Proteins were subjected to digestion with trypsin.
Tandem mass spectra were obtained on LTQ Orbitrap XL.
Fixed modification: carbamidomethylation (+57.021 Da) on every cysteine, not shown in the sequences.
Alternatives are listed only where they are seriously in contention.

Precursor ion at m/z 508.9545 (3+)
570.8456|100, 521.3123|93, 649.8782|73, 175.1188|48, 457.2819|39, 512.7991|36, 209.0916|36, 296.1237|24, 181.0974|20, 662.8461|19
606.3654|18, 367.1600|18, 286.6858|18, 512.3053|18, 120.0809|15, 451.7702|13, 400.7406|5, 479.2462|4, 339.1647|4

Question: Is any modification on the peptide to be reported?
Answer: No, none.

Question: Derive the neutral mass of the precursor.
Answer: Subtract 1.00728 from the m/z and multiply the result by 3: 1523.842 Da.

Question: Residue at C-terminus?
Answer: R, that is, arginine.

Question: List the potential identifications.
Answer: EPSAVQLIDQLRR [secure]

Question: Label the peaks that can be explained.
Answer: y1+ +R at 175.1188 | y4++ +QLR at 286.6858 | y6++ +ID at 400.7406 | y7++ +L at 457.2819 | y8++ +Q at 521.3123 | y9++ +V at 570.8456 | y10++ +A at 606.3654 | y11++ +S at 649.8782 | y8-H2O++ at 512.3053 | y8-NH3++ at 512.7991 | b2-H2O+ at 209.0916 | b3-H2O+ at 296.1237 | b4-H2O+ at 367.1600

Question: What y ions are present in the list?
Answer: y1, y4, y6, y7, y8, y9, y10 and y11.